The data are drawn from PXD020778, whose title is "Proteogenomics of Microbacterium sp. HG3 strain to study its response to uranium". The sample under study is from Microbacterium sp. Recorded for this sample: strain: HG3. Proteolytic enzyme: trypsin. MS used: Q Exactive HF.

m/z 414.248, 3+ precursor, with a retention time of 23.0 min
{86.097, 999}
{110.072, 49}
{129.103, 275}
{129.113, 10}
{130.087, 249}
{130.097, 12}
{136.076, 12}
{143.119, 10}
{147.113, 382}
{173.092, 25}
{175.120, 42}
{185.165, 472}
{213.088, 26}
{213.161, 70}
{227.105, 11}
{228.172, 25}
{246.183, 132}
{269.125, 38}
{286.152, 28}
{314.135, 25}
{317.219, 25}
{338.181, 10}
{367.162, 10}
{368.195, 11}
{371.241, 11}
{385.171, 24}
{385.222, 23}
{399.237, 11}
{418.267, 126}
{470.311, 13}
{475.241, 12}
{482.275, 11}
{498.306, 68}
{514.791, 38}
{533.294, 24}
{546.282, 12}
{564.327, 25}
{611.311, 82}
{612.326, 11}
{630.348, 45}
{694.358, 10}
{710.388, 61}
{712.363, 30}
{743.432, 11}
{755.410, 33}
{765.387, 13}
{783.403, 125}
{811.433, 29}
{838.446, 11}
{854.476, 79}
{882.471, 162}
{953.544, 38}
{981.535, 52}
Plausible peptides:
1) LVERIPDTAVK | 0.99
Modifications: none; Formula: C55H97N15O17; Calculated monoisotopic mass: 1239.7187 Da; Explained intensity: 76%; Bonds covered: 9 of 10; Stretches of unproven order: E3-R4
Matched peaks: imm L/I at 86.097, a2 at 185.165, y1 at 147.113, y1-H2O at 129.103, y1-NH3 at 130.087, y2 at 246.183, y4 at 418.267, b2 at 213.161, b4 at 498.306, y6 at 630.348, y9 2+ at 514.791, int. ER at 286.152, int. PD at 213.088, y3 at 317.219, y10 2+ at 564.327, int. TA at 173.092, int. PDT at 314.135, y2-H2O at 228.172, int. PDTA at 385.171, y5 at 533.294, int. VER at 385.222, a4 at 470.311, int. RIPD at 482.275, y7 at 743.432, int. ERI at 399.237, imm R at 129.113